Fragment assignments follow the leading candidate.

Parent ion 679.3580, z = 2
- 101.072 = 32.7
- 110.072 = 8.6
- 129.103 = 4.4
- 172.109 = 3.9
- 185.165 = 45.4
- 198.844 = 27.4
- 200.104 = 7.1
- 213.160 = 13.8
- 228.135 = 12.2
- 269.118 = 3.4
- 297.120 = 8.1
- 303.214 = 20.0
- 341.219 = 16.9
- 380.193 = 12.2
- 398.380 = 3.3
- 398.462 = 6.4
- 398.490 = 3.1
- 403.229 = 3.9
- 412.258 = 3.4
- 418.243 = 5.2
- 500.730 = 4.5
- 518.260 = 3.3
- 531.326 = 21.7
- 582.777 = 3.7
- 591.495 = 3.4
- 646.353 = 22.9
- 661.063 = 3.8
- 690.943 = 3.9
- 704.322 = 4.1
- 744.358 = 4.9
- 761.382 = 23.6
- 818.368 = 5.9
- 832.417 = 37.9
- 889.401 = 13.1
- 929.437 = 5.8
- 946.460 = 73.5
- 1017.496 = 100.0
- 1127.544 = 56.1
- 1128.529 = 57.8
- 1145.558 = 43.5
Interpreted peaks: 303.214: y2 | 418.243: y3 | 531.326: y4 | 646.353: y5 | 761.382: y6 | 832.417: y7 | 946.460: y8 | 1017.496: y9 | 1145.558: y10 | 213.160: b2 | 341.219: b3 | 412.258: b4 | 129.103: y1-H2O | 744.358: y6-NH3 | 929.437: y8-NH3 | 1127.544: y10-H2O | 1128.529: y10-NH3 | 185.165: a2 | 172.109: QA-CO internal | 200.104: QA internal | 228.135: VQ internal | 101.072: immonium Q
Peptide call: LVQANADDIDRK, 0.99
Chemical formula: C56H96N18O21 | Precursor error: +1.3 ppm | Explained intensity: 83% | Bond coverage: 9 of 11 | Protein match: Phosphotransferase (FUT82_16225, A0A0B7GZH8) | Residues whose order the peaks leave open: L1-V2, R11-K12

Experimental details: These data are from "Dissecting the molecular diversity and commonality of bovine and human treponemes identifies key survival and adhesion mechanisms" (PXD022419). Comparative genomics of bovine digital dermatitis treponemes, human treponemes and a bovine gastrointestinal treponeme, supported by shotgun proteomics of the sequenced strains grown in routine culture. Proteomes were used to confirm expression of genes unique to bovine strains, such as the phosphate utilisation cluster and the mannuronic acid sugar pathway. The sample: organism: Treponema phagedenis; material: cell pellet. Enzymatic digestion was performed using trypsin. Run on Q Exactive.